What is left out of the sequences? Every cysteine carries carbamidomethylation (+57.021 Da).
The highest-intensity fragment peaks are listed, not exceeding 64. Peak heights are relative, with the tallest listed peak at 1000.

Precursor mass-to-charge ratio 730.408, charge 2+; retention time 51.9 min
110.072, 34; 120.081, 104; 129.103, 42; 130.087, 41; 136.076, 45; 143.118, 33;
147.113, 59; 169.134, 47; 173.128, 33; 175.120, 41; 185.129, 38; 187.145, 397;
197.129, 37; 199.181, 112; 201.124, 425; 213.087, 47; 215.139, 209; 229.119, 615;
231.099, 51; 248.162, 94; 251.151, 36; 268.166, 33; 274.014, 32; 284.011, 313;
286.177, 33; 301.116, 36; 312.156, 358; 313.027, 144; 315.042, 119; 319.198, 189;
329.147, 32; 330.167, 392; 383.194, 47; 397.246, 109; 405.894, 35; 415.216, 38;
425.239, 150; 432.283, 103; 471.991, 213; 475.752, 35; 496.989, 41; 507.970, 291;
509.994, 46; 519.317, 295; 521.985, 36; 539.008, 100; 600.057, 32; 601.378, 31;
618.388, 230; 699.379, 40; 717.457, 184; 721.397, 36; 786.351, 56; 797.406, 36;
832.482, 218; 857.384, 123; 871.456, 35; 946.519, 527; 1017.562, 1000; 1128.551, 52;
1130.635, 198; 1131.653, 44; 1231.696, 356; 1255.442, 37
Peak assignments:
  129.10 y_1-H2O
  130.09 y_1-NH3
  147.11 y_1
  185.13 internal IA
  187.15 internal TI-CO
  197.13 internal TI-H2O
  201.12 a_2
  213.09 internal ET-H2O
  215.14 internal TI
  229.12 b_2
  231.10 internal ET
  248.16 y_2
  268.17 internal TIA-H2O
  286.18 internal TIA
  301.12 internal AND
  312.16 b_3-H2O
  319.20 y_3
  329.15 internal NDV
  330.17 b_3
  425.24 b_4-H2O
  432.28 y_4
  519.32 y_5
  618.39 y_6
  717.46 y_7
  721.40 prec-H2O^2+
  832.48 y_8
  946.52 y_9
  1017.56 y_10
  1231.70 y_12
Peptide call: VETIANDVVSLATK
ID confidence: 99%
Protein match: Dihydrolipoyllysine-residue acetyltransferase component of pyruvate dehydrogenase complex, mitochondrial (DLAT, P10515)
Protein positions: 534-547
Species: Homo sapiens
Neutral mass: 1458.801 Da
Stretches of unproven order: V1-E2

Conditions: The origin of the sample is Homo sapiens. MS2 fragmentation method: HCD.